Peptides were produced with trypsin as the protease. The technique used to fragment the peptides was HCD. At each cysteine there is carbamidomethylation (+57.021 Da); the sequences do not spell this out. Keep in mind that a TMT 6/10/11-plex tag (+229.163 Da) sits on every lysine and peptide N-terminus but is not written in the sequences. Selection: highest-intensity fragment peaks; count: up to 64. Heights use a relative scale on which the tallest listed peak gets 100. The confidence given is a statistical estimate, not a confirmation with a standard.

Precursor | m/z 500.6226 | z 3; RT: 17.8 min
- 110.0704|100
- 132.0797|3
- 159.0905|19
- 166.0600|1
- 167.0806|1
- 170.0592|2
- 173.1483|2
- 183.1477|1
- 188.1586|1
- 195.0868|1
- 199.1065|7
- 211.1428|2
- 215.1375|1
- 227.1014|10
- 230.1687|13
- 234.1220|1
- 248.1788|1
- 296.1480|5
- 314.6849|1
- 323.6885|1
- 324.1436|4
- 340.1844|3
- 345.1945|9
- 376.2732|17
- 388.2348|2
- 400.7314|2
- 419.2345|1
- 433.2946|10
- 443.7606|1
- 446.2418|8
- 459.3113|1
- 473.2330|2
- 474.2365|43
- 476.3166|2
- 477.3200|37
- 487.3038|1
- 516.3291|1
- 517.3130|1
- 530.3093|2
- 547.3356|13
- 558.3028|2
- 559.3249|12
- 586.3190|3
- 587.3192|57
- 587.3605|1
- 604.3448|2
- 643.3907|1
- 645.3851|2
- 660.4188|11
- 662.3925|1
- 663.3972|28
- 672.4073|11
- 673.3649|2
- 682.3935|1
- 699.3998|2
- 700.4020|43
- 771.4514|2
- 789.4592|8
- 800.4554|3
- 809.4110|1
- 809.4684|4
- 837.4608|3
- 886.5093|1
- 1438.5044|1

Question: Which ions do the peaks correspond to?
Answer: 376.27 -> y1; 477.32 -> y2; 663.40 -> y3; 800.46 -> y4; 400.73 -> y4++; 345.19 -> b1; 474.24 -> b2; 587.32 -> b3; 700.40 -> b4; 837.46 -> b5; 419.23 -> b5++; 459.31 -> y2-H2O; 645.39 -> y3-H2O; 323.69 -> y3-NH3++; 682.39 -> b4-H2O; 446.24 -> a2; 559.32 -> a3; 672.41 -> a4; 809.47 -> a5; 296.15 -> internal HW-CO; 324.14 -> internal HW; 110.07 -> H immonium; 159.09 -> W immonium; 230.17 -> cleaved tag

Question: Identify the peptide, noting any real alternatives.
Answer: DELLHWTK
How sure: 99%

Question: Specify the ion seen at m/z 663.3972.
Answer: The peak at m/z 663.3972 comes from y3, that is, the last 3 residues (WTK), charge 1+.

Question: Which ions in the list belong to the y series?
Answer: y1, y2, y3 and y4.

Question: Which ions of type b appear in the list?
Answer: b1, b2, b3, b4 and b5.

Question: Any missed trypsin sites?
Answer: The peptide contains none.